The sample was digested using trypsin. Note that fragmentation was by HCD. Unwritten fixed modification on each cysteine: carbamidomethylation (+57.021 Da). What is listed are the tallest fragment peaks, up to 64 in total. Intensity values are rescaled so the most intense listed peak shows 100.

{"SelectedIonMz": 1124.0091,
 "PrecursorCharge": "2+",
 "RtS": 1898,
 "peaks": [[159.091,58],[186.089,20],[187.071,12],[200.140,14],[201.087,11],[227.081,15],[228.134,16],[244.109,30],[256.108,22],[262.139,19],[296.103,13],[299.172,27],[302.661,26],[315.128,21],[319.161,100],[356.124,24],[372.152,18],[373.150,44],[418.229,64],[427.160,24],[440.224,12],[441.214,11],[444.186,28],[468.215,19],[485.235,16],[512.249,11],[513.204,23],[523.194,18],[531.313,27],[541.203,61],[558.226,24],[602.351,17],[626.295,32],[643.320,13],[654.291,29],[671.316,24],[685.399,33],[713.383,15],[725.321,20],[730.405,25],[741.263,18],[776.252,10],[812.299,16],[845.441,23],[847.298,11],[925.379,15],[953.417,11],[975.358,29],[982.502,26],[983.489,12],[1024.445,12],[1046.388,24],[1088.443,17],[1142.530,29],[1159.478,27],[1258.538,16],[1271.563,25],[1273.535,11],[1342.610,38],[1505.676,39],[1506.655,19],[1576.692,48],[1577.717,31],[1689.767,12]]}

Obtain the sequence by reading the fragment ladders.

The uncharged mass of the precursor at m/z 1124.0091 (2+) is 2246.004 Da.

y ladder from the C-terminus, baseline water + proton = 19.018:
y2 262.139: +243.121 = a gap that could be D + K, or R + S
y3 319.161: +57.022 = G
y4 418.229: +99.068 = V
y5 531.313: +113.084 = L/I
y6 602.351: +71.038 = A
y7 730.405: +128.054 = Q
y8 845.441: +115.036 = D
y9 982.502: +137.061 = H
y10 1142.530: +160.028 = C(+57.02)
y11 1271.563: +129.033 = E
y12 1342.610: +71.047 = A
y13 1505.676: +163.066 = Y
Beyond the last y ion, up to the whole peptide (MH+): 741.33 = an unresolved gap

b ladder, read from the N-terminal end, beginning with a proton (1.007):
b2 244.109: +243.102 = a gap that could be D + Q, or E + N, or G + W
b3 373.150: +129.041 = E
b4 444.186: +71.036 = A
b5 558.226: +114.040 = N
b6 671.316: +113.090 = L/I

Across the two ladders, b 671.316 to the complement of y 1505.676: 71.03 = A

Sequence with mass gaps: {243.102}EANLAYAECHDQALVG{243.121}. Each L may be isoleucine.

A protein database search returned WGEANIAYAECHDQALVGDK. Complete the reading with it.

Gap 243.102 -> WG (243.101)
Gap 243.121 -> DK (243.122)
Whole peptide: calculated 2246.006 Da, measured 2246.004.

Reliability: 0.99
Fragment annotation:
ion	m/z
immonium W	159.091
internal AN	186.089
internal GE	187.071
internal NI-CO	200.140
internal EA	201.087
internal NI	228.134
b2	244.109
y2	262.139
internal ANI	299.172
internal EAN	315.128
y3	319.161
internal GEAN	372.152
b3	373.150
y4	418.229
b4	444.186
y5	531.313
b5-NH3	541.203
b5	558.226
y6	602.351
a6	643.320
b6-NH3	654.291
b6	671.316
y7-NH3	713.383
b7-NH3	725.321
y7	730.405
y8	845.441
y9	982.502
y10	1142.530
y11	1271.563
y12	1342.610
y13	1505.676
y14	1576.692
y15	1689.767